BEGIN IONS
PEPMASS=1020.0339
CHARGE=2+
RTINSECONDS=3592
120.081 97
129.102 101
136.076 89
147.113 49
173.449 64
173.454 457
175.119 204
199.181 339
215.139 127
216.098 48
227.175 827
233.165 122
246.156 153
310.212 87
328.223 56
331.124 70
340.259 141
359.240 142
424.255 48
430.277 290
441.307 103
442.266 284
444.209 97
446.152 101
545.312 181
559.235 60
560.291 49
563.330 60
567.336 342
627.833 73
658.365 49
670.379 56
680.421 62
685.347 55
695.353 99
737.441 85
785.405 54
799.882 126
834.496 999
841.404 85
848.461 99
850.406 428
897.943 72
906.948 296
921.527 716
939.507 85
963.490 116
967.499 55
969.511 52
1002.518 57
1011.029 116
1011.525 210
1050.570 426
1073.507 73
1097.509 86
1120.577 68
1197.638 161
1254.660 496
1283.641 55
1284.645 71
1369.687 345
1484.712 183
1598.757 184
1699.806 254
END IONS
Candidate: ILITNDDGFESPGLHALAR
Chance of being right: 0.99
Mods: none | Molecular formula: C90H143N25O29 | Monoisotopic mass: 2038.0484 Da | Precursor error: +2.4 ppm | Explained intensity: 81% | Bond coverage: 18 of 18 | From protein: 5'-nucleotidase SurE (surE, A0AA86DX33) | Observed mass: 2038.053 Da | Order not shown by the fragments: none
Marked peaks:
m/z 175.12: y1
m/z 246.16: y2
m/z 359.24: y3
m/z 430.28: y4
m/z 567.34: y5
m/z 680.42: y6
m/z 737.44: y7
m/z 834.50: y8
m/z 921.53: y9
m/z 1050.57: y10
m/z 1197.64: y11
m/z 1254.66: y12
m/z 627.83: y12++
m/z 1369.69: y13
m/z 685.35: y13++
m/z 1484.71: y14
m/z 1598.76: y15
m/z 799.88: y15++
m/z 1699.81: y16
m/z 850.41: y16++
m/z 906.95: y17++
m/z 963.49: y18++
m/z 227.18: b2
m/z 340.26: b3
m/z 441.31: b4
m/z 670.38: b6
m/z 785.41: b7
m/z 841.40: y16-H2O++
m/z 897.94: y17-H2O++
m/z 199.18: a2
m/z 1011.03: precursor-H2O++
m/z 1011.53: precursor-NH3++
m/z 215.14: int(IT)
m/z 216.10: int(TN)
m/z 310.21: int(LIT-H2O)
m/z 328.22: int(LIT)
m/z 331.12: int(TND)
m/z 442.27: int(LITN)
m/z 444.21: int(ITND)
m/z 446.15: int(TNDD)
m/z 120.08: imm F
Apparently also in the isolation window: LFGDSM[+15.9949]MIANATGC[+57.0215]SSIYGGSAPSTPYRK [z=3] - y1 147.11, y4 563.33, y7 848.46, y11 1120.58, y12 1283.64

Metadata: The study covers Sulfurospirillum multivorans and Sulfurospirillum cavolei NBRC 109482. Experimental condition: material: cells; extract: crude extract, short SDS gel cleanup. Peptides were produced with trypsin as the protease. Spectra were acquired by HCD fragmentation; the instrument was Orbitrap Fusion.